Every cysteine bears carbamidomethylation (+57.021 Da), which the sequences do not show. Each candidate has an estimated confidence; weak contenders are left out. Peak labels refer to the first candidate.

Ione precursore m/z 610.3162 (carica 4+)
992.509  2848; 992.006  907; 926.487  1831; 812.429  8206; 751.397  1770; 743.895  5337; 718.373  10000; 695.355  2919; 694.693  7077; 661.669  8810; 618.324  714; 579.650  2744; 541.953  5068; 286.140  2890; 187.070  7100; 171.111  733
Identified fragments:
ion	m/z
y13²⁺	743.895
y14²⁺ +H	812.429
y14³⁺	541.953
y15³⁺ +I	579.650
y16²⁺ +D	926.487
y17²⁺ +M	992.006
y17³⁺	661.669
y18³⁺ +V	694.693
y19³⁺ +A	718.373
y20³⁺ +V	751.397
b2 +GE	187.070
b3 +V	286.140
VA internal	171.111
Top hit: GEVAVMDIHDETGKVIVEQGRR
Estimated confidence: high, 90%
Not ruled out: -
Calculated mass: 2437.2384 Da | Matched intensity: 91% | Bonds covered: 8 of 21 | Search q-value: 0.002 | Protein match: DNA-directed RNA polymerase subunit beta (rpoB, Q88QP2) | Protein positions: 252-273

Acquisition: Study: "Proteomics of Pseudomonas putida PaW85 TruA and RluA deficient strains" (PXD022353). Species: Pseudomonas putida KT2440. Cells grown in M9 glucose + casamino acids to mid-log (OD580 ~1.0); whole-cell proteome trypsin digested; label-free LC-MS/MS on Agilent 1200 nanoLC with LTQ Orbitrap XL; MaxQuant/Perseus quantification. Experimental condition: strain: PaW85 (KT2440 isogenic); material: whole cells; genotype: rluA deletion; medium: M9 glucose + casamino acids; time: mid-log phase. Proteins were digested with trypsin. Instrument used: LTQ Orbitrap XL.